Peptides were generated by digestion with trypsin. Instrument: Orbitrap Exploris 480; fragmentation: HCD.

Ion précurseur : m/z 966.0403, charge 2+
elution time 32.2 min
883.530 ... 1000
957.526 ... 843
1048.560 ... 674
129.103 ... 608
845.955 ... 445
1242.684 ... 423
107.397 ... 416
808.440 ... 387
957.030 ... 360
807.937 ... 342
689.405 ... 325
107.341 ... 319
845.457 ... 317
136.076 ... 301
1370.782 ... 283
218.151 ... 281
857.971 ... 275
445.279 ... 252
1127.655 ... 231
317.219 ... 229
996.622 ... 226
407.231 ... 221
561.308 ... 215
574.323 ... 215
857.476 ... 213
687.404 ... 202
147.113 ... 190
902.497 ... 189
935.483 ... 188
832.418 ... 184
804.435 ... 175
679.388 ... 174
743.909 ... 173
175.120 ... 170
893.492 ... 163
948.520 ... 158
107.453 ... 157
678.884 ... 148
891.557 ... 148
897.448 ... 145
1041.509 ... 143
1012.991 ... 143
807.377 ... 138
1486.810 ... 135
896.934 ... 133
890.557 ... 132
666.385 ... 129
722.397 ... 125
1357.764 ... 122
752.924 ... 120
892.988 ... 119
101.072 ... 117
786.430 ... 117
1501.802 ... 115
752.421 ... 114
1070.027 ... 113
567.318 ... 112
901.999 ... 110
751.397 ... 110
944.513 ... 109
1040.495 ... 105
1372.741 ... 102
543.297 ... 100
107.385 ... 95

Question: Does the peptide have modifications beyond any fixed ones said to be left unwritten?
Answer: No modification to report.

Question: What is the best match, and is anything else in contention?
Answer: KISTMKDMLPVLEQVAK, 99%

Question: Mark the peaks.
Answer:
y8: 883.530
precursor-NH3++: 957.526
b9: 1048.560
y1-H2O: 129.103
y15++ 13C: 845.955
y11: 1242.684
b14++ 13C: 808.440
precursor-H2O++: 957.030
b14++: 807.937
b6: 689.405
y15++: 845.457
y12: 1370.782
y2: 218.151
b15++ 13C: 857.971
y4: 445.279
y10: 1127.655
y3: 317.219
y9: 996.622
b5: 561.308
y5: 574.323
b15++: 857.476
y6: 687.404
y1: 147.113
y16++ 13C: 902.497
b8: 935.483
b7: 804.435
b12++: 679.388
b13++: 743.909
y16-NH3++: 893.492
b13: 1486.810
internal PVLEQV: 666.385
b12: 1357.764
b16++: 892.988
immonium Q: 101.072
b7-H2O: 786.430
y13: 1501.802
internal PVLEQ: 567.318
y16++: 901.999
b5-H2O: 543.297

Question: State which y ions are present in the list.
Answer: y1, y2, y3, y4, y5, y6, y8, y9, y10, y11, y12, y13, y15 and y16.